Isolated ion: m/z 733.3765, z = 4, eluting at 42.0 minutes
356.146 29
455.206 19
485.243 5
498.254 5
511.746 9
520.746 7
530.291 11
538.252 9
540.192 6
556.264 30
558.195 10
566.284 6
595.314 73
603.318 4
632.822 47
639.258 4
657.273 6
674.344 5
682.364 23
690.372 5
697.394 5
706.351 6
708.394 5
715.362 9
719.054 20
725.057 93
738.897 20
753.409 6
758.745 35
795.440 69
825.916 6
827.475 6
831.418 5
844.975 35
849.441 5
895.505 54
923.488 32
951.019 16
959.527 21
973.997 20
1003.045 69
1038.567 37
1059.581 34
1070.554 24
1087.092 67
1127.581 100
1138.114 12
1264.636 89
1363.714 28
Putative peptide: DSPEEVTPASQTVLLVHGFGASIPHWR
Certainty: very strong, 99%
Mods: none; Monoisotopic mass: 2929.4723 Da; Mass error: +1.6 ppm; Share of listed intensity explained: 82%; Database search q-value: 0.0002
Ions assigned:
356.146 → PEE internal
498.254 → y3
540.192 → b5-H2O
556.264 → PEEVT internal
595.314 → y4
632.822 → y11 2+
639.258 → b6-H2O
657.273 → b6
682.364 → y12 2+
708.394 → y5
725.057 → y20 3+
738.897 → y13 2+
758.745 → y21 3+
795.440 → y6
844.975 → y15 2+
849.441 → y7-NH3
895.505 → y16 2+
923.488 → y8
951.019 → y17-NH3 2+
959.527 → y17 2+
1003.045 → y18 2+
1038.567 → y19 2+
1070.554 → y9
1087.092 → y20 2+
1127.581 → y10
1264.636 → y11
1363.714 → y12

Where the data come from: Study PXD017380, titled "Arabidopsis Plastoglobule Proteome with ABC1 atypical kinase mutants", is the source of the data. Sample species: Arabidopsis thaliana. Conditions of this sample: strain: Col-0; time: 2.5 weeks growth; medium: soil, 16 hour photoperiod. Cleavage enzyme: trypsin. Data acquired on Q Exactive.